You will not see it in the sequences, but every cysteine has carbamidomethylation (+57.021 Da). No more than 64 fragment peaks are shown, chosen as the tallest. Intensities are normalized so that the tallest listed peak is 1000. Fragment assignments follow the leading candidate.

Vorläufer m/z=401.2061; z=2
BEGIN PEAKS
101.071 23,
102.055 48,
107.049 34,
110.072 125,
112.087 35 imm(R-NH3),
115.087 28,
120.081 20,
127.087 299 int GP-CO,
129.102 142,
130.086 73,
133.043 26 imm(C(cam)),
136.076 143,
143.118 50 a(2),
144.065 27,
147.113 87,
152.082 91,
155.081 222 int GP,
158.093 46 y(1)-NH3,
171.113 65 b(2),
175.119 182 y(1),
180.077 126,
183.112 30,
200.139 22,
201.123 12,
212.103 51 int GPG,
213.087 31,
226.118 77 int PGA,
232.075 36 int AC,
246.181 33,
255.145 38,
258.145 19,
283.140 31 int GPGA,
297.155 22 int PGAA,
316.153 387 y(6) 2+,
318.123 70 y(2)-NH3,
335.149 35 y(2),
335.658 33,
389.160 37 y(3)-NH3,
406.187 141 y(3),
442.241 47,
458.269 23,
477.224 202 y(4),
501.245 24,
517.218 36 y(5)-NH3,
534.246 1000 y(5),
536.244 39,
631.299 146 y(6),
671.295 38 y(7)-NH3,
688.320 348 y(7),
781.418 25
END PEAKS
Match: IGPGAACR 0.99
Modifications: only the fixed ones; Elemental formula: C32H56N12O10S; Calculated mass: 800.3963 Da; Precursor error: +1.7 ppm; Matched intensity: 73%; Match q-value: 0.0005; Protein: Integrin beta-like protein 1 (ITGBL1, A0A9L0SZM1); Observed mass: 800.398 Da; Stretches of unproven order: none

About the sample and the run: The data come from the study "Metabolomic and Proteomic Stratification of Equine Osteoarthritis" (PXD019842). Species: Equus caballus. Conditions of this sample: material: synovial fluid; extract: ProteoMiner depleted. The protein sample was treated with trypsin for digestion. Instrument of acquisition: Q Exactive.